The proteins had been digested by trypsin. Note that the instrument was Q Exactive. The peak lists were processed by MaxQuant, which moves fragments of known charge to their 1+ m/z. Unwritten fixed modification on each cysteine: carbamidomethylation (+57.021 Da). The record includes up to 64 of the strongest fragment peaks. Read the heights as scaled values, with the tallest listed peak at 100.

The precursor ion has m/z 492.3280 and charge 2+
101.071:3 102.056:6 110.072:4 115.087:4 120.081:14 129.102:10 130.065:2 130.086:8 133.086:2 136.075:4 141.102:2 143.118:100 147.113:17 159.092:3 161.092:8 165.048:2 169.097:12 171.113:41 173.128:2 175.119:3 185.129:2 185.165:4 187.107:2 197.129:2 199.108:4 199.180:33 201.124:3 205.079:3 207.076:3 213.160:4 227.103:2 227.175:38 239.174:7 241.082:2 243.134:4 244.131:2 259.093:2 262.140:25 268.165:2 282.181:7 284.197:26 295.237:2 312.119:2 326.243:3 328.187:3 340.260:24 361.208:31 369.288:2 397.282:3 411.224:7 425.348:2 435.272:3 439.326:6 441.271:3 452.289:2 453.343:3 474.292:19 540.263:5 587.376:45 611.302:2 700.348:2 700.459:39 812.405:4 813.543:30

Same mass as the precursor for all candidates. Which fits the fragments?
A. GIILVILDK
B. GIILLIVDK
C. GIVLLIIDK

It's B: GIILLIVDK. Matched ions (b and y): 8 for A, 10 for B and 4 for C.

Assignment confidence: confident
Explained peaks: 147.113 = y_1, 262.140 = y_2, 361.208 = y_3, 474.292 = y_4, 587.376 = y_5, 700.459 = y_6, 813.543 = y_7, 171.113 = b_2, 284.197 = b_3, 397.282 = b_4, 129.102 = y_1-H2O, 130.086 = y_1-NH3, 244.131 = y_2-H2O, 143.118 = a_2, 369.288 = a_4, 185.165 = internal IV-CO, 199.180 = internal II-CO, 213.160 = internal IV, 227.175 = internal II, 326.243 = internal LIV, 328.187 = internal IVD, 340.260 = internal IIL, 439.326 = internal LLIV, 441.271 = internal LIVD, 453.343 = internal IILL